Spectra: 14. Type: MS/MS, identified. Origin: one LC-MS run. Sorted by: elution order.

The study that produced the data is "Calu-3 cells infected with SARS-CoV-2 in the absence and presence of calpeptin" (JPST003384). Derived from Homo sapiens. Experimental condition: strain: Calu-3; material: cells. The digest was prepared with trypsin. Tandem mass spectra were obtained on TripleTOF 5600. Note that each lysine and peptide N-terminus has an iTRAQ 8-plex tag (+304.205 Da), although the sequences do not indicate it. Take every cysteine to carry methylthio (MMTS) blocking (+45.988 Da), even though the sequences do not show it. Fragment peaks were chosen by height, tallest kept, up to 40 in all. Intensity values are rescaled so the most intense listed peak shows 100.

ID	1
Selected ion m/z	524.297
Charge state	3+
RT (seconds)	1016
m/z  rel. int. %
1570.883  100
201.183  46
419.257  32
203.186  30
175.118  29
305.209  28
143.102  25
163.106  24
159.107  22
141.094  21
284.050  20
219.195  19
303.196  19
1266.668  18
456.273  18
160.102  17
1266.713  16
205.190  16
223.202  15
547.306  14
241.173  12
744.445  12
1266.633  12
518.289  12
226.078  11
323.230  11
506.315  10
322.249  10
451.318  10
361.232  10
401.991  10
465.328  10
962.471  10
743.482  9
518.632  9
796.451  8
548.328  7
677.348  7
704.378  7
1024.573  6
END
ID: NQSSENKR (90%)
Elemental formula: C50[13C]14H111N21[15N]2O22 | Matched intensity: 18% | Backbone bonds with an ion: 4 of 7
Peak annotations: 419.257 = b1; 175.118 = y1; 305.209 = whole tag; 547.306 = b2; 518.289 = precursor-H2O^3+; 361.232 = y3^2+; 1024.573 = y6

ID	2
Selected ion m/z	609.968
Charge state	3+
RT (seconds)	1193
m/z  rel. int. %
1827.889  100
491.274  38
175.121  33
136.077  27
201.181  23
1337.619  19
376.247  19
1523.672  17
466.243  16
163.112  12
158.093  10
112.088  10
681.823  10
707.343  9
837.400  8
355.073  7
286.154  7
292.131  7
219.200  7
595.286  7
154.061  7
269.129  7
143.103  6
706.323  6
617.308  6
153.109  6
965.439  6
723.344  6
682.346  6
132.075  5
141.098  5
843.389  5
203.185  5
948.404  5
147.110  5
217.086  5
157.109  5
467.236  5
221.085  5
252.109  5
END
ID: ADSERQNQEYQR (99%)
Elemental formula: C67[13C]7H118N25[15N]O28 | Matched intensity: 70% | Backbone bonds with an ion: 9 of 11
Peak annotations: 1827.889 = precursor; 491.274 = b2; 175.121 = y1; 136.077 = immonium Y; 1337.619 = y10; 376.247 = b1; 466.243 = y3; 158.093 = y1-NH3; 112.088 = immonium R-NH3; 681.823 = b9^2+; 707.343 = b4; 837.400 = y6; 286.154 = y2-NH3; 595.286 = y4; 706.323 = y5-NH3; 617.308 = b8^2+; 965.439 = y7; 723.344 = y5; 948.404 = y7-NH3; 157.109 = y1-H2O

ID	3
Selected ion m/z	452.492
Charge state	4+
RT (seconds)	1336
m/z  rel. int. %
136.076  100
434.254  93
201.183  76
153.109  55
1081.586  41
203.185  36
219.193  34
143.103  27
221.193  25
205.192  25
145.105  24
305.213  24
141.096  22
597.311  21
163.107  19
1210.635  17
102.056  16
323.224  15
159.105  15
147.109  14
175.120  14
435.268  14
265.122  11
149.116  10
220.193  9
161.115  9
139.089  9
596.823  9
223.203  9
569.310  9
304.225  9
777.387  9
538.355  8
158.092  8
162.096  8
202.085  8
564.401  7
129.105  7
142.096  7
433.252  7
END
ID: EYEGGRGESSK (90%)
Elemental formula: C62[13C]14H123N21[15N]2O27 | Matched intensity: 38% | Backbone bonds with an ion: 4 of 10
Peak annotations: 136.076 = immonium Y; 434.254 = b1; 1081.586 = y8; 305.213 = whole tag; 597.311 = b2; 1210.635 = y9; 102.056 = immonium E; 596.823 = y9-H2O^2+; 538.355 = y2

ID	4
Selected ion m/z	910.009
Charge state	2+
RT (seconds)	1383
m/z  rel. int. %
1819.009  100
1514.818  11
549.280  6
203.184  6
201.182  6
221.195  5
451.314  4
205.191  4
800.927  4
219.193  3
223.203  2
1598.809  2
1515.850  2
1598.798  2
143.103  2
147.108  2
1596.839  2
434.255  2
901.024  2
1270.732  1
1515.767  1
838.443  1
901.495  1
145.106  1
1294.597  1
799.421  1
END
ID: EDKEEEK (90%)
Elemental formula: C57[13C]21H131N18[15N]3O27 | Matched intensity: 67% | Backbone bonds with an ion: 4 of 6
Peak annotations: 1819.009 = precursor; 549.280 = b2; 451.314 = y1; 434.255 = b1; 901.024 = precursor-H2O^2+; 1270.732 = y5; 838.443 = y4; 901.495 = precursor-NH3^2+

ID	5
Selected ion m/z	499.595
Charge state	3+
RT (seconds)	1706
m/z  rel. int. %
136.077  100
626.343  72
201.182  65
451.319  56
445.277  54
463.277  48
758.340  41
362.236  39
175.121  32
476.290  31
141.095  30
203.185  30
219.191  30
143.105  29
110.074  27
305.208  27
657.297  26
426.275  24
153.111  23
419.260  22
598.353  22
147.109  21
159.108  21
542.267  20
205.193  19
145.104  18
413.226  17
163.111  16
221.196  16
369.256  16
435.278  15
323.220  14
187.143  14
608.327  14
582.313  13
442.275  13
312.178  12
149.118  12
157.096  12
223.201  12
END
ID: GTYLTDETHR (99%)
Elemental formula: C57[13C]7H101N18[15N]O22 | Matched intensity: 47% | Backbone bonds with an ion: 9 of 9
Peak annotations: 136.077 = immonium Y; 626.343 = b3; 445.277 = b2-H2O; 463.277 = b2; 758.340 = y6; 362.236 = b1; 175.121 = y1; 110.074 = immonium H; 657.297 = y5; 598.353 = a3; 542.267 = y4; 413.226 = y3; 608.327 = b3-H2O; 312.178 = y2

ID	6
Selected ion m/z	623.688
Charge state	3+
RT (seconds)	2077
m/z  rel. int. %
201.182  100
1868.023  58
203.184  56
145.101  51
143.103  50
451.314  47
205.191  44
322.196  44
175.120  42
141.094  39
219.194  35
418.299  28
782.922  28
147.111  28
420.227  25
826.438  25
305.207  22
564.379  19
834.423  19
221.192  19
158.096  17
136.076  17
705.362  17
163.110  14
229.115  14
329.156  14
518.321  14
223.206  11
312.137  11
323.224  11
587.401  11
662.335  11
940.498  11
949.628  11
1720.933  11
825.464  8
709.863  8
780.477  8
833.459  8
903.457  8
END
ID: LGDDEVRTDLK (90%)
Elemental formula: C66[13C]14H137N21[15N]2O27 | Matched intensity: 14% | Backbone bonds with an ion: 5 of 10
Peak annotations: 451.314 = y1; 418.299 = b1; 834.423 = b5; 705.362 = b4; 518.321 = y6^2+; 709.863 = b10^2+; 780.477 = y4

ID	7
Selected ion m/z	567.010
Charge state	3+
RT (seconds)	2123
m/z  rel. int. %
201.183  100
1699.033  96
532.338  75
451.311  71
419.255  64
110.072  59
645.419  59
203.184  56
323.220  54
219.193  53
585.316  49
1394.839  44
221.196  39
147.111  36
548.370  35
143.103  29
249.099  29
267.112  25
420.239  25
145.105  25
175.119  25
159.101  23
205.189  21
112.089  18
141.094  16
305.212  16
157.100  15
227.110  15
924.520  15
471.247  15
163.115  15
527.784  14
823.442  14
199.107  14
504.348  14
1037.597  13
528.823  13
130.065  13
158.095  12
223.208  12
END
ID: NLIITVRPANQR (90%)
Elemental formula: C67[13C]7H131N24[15N]O20 | Matched intensity: 33% | Backbone bonds with an ion: 5 of 11
Peak annotations: 1699.033 = precursor; 532.338 = b2; 419.255 = b1; 645.419 = b3; 585.316 = y5; 175.119 = y1; 305.212 = whole tag; 823.442 = y7-NH3; 504.348 = a2; 1037.597 = y9-NH3; 158.095 = y1-NH3

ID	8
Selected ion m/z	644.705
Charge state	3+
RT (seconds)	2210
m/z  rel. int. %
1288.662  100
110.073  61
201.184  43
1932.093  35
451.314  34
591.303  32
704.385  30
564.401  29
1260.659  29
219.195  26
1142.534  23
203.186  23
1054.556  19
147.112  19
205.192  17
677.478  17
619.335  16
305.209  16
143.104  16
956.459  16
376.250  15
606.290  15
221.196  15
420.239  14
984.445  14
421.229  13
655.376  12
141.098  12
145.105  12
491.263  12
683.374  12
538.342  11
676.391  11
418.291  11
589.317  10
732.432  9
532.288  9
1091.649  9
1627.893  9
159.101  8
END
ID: DGNLHEGDIILK (99%)
Elemental formula: C71[13C]14H142N22[15N]2O26 | Matched intensity: 39% | Backbone bonds with an ion: 8 of 11
Peak annotations: 110.073 = immonium H; 1932.093 = precursor; 451.314 = y1; 591.303 = b3; 704.385 = b4; 564.401 = y2; 1142.534 = b8; 677.478 = y3; 305.209 = whole tag; 420.239 = b1; 421.229 = b5^2+; 676.391 = a4; 1091.649 = y7

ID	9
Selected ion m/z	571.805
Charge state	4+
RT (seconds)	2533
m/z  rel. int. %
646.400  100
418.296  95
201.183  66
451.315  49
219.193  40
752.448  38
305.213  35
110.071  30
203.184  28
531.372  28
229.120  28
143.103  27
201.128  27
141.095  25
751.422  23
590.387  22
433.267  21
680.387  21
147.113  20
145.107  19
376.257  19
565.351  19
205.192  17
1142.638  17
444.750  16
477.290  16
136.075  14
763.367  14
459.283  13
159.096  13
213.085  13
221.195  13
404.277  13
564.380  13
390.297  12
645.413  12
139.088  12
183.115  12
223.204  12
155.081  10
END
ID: LLDIDETEYHADGGK (99%)
Elemental formula: C86[13C]14H158N24[15N]2O34 | Matched intensity: 45% | Backbone bonds with an ion: 9 of 14
Peak annotations: 646.400 = b3; 418.296 = b1; 451.315 = y1; 305.213 = whole tag; 110.071 = immonium H; 531.372 = b2; 751.422 = y5; 680.387 = y4; 565.351 = y3; 444.750 = y6^2+; 136.075 = immonium Y; 763.367 = y11^2+; 390.297 = a1

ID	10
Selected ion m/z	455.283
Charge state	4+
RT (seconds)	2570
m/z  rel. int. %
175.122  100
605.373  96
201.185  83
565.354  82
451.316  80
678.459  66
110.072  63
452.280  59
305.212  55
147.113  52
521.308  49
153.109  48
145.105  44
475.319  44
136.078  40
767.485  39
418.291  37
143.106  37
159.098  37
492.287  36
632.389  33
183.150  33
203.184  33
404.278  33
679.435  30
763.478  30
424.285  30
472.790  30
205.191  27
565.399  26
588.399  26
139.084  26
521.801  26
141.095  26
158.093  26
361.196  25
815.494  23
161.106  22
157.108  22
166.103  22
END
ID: FLLHEPIVNK (99%)
Elemental formula: C72[13C]14H140N20[15N]2O20 | Matched intensity: 30% | Backbone bonds with an ion: 6 of 9
Peak annotations: 565.354 = b2; 451.316 = y1; 678.459 = b3; 110.072 = immonium H; 452.280 = b1; 305.212 = whole tag; 521.308 = b6^2+; 424.285 = a1; 815.494 = b4

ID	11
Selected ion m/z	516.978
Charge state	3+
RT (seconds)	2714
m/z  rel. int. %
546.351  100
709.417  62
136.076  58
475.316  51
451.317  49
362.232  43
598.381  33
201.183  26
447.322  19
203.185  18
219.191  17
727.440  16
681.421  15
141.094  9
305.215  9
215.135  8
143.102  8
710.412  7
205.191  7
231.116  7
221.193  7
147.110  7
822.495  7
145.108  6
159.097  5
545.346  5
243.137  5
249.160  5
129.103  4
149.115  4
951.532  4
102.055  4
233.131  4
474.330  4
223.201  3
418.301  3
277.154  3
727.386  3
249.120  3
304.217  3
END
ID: GIAYIEFK (99%)
Elemental formula: C60[13C]14H117N15[15N]2O18 | Matched intensity: 73% | Backbone bonds with an ion: 7 of 7
Peak annotations: 546.351 = b3; 709.417 = b4; 136.076 = immonium Y; 475.316 = b2; 451.317 = y1; 362.232 = b1; 598.381 = y2; 447.322 = a2; 727.440 = y3; 681.421 = a4; 710.412 = y3-NH3; 822.495 = b5; 249.160 = int. YI-CO; 951.532 = b6; 102.055 = immonium E; 277.154 = int. YI

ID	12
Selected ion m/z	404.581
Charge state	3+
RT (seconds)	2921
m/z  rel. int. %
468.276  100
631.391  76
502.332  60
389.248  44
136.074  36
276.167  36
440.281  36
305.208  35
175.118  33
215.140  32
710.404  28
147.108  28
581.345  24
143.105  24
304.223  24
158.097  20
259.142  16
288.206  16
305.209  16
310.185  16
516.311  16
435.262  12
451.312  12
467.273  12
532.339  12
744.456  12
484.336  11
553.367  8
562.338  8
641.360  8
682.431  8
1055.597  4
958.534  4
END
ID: YIELLTR (98%)
Elemental formula: C49[13C]7H94N13[15N]O15 | Matched intensity: 55% | Backbone bonds with an ion: 5 of 6
Peak annotations: 468.276 = b1; 502.332 = y4; 389.248 = y3; 136.074 = immonium Y; 276.167 = y2; 440.281 = a1; 175.118 = y1; 215.140 = int. LT; 710.404 = b3; 259.142 = y2-NH3; 305.209 = whole tag; 744.456 = y6; 553.367 = a2

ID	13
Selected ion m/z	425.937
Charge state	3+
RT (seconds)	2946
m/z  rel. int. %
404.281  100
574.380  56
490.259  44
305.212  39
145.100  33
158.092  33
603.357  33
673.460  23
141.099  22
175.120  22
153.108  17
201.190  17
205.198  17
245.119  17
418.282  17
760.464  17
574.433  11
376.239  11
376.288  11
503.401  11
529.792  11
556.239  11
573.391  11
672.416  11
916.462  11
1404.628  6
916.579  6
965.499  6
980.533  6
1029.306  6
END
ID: VLGVLEVSR (98%)
Elemental formula: C50[13C]7H102N15[15N]O16 | Matched intensity: 57% | Backbone bonds with an ion: 5 of 8
Peak annotations: 404.281 = b1; 574.380 = b3; 490.259 = y4; 305.212 = whole tag; 158.092 = y1-NH3; 603.357 = y5; 673.460 = b4; 175.120 = y1; 376.288 = a1

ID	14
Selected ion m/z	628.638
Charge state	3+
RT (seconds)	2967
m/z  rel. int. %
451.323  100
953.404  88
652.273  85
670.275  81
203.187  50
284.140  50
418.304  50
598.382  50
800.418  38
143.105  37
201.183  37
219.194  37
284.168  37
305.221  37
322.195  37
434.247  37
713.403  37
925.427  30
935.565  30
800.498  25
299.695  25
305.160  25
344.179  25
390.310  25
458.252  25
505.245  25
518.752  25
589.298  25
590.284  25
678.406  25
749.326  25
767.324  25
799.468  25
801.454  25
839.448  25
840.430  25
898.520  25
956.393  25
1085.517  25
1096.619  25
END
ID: ECSPWMSDFK (99%)
Elemental formula: C69[13C]14H126N18[15N]2O23S3 | Matched intensity: 38% | Backbone bonds with an ion: 7 of 9
Peak annotations: 451.323 = y1; 953.404 = b5; 652.273 = b3-H2O; 670.275 = b3; 598.382 = y2; 434.247 = b1; 713.403 = y3; 299.695 = y2^2+; 749.326 = b4-H2O; 767.324 = b4